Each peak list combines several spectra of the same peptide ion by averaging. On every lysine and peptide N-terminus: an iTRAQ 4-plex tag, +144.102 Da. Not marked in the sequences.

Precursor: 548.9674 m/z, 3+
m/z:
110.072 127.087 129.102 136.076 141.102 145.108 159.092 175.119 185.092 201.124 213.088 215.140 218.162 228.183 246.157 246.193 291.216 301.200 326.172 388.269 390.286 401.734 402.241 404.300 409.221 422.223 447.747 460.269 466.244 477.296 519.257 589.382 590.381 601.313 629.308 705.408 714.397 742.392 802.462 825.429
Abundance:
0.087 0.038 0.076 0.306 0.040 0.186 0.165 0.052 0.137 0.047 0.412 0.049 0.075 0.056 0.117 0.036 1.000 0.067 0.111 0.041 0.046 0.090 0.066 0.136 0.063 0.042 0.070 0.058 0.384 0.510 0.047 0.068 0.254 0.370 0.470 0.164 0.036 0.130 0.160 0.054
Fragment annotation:
| m/z | ion |
|---|---|
| 291.216 | y1 |
| 477.296 | y2 |
| 590.381 | y3 |
| 705.408 | y4 |
| 802.462 | y5 |
| 401.734 | y5^2 |
| 246.157 | b1 |
| 409.221 | b2 |
| 466.244 | b3 |
| 629.308 | b4 |
| 742.392 | b5 |
| 460.269 | y2-17 |
| 825.429 | b6-18 |
| 218.162 | a1 |
| 601.313 | a4 |
| 714.397 | a5 |
| 185.092 | int(PD-28) |
| 213.088 | int(PD) |
| 215.140 | int(LT) |
| 326.172 | int(PDL) |
| 136.076 | immonium Y |
| 159.092 | immonium W |
| 145.108 | cleaved tag |
| 402.241 | y5^2 13C |
First choice: TYGYLTPDLWK (prob. 0.99)
Modifications: only the fixed ones; Monoisotopic mass: 1643.8803 Da; Bond coverage: 10 of 10; Order not fixed by the main ion series: none

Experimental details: Species: Plasmodium falciparum. Fragmentation was carried out by HCD.